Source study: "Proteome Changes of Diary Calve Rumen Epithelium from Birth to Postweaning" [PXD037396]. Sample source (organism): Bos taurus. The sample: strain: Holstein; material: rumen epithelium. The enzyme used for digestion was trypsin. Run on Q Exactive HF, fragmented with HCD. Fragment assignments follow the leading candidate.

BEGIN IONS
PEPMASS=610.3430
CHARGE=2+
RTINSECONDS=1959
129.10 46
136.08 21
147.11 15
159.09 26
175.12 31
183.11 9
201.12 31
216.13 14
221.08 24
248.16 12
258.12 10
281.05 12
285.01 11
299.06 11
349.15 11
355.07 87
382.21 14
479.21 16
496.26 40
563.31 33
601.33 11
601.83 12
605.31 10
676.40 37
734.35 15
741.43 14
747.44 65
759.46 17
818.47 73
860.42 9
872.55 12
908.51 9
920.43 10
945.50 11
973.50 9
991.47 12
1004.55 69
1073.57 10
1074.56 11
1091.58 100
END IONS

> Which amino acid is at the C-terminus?
Arginine, R.

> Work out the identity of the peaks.
175.12 is y1 +R; 563.31 is y5; 676.40 is y6 +L; 747.44 is y7 +A; 818.47 is y8 +A; 1004.55 is y9 +W; 1091.58 is y10 +S; 216.13 is b2 +KS; 1073.57 is y10-H2O; 1074.56 is y10-NH3; 601.83 is p-NH3^2; 183.11 is int LS-H2O; 201.12 is int LS; 258.12 is int WA; 159.09 is immonium W

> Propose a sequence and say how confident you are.
KSWAALSSLTR - 0.99

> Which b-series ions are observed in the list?
b2.

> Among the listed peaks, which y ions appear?
y1, y5, y6, y7, y8, y9 and y10.